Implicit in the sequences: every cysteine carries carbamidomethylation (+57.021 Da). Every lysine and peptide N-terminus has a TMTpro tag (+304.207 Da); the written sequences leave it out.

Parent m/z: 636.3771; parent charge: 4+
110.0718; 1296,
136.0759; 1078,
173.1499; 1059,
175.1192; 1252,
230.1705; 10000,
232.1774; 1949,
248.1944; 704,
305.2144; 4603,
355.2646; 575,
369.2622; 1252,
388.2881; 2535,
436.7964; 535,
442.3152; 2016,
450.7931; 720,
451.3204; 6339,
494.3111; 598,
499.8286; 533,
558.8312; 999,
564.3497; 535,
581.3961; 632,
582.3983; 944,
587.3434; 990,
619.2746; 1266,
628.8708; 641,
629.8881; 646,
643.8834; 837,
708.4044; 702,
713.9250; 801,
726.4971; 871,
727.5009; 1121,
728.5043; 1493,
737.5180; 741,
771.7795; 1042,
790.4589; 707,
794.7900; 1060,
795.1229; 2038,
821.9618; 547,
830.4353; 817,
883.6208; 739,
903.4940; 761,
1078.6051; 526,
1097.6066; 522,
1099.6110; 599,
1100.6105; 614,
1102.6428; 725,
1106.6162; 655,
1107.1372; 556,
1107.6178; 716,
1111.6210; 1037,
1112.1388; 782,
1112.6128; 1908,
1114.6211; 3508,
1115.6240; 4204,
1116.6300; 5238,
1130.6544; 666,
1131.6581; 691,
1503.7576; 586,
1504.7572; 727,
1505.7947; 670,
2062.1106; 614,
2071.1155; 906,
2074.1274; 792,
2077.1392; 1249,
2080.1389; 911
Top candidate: KYSEGLEEDKK (almost certain)
Elemental formula: C89[13C]28H192N18[15N]8O34 | Calculated monoisotopic mass: 2541.4796 Da | Mass error: -0.1 ppm | Share of listed intensity explained: 30% | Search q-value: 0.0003 | From protein: Small ribosomal subunit protein uS3c (rps3, P56798) | Position in protein: 28-38 | Protein's organism: Arabidopsis thaliana | Observed mass: 2541.479 Da
Ions assigned: y1 = 451.32 | whole tag = 305.21 | y2++ = 442.32 | b1++ = 369.26 | Y immonium = 136.08 | b4++ = 558.83 | b5++ = 587.34 | b6++ = 643.88 | b9++ = 830.44 | y7++ = 713.93 | y10++ = 903.49 | b1 = 737.52 | y2 = 883.62 | b2++ = 450.79 | b7++ = 708.40 | y5++ = 628.87 | b3++ = 494.31 | y9++ = 821.96 | y4++ = 564.35 | y3++ = 499.83

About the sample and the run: The analysed material came from Arabidopsis thaliana. Protease for the digest: trypsin. Instrument: Q Exactive HF (fragmentation by HCD).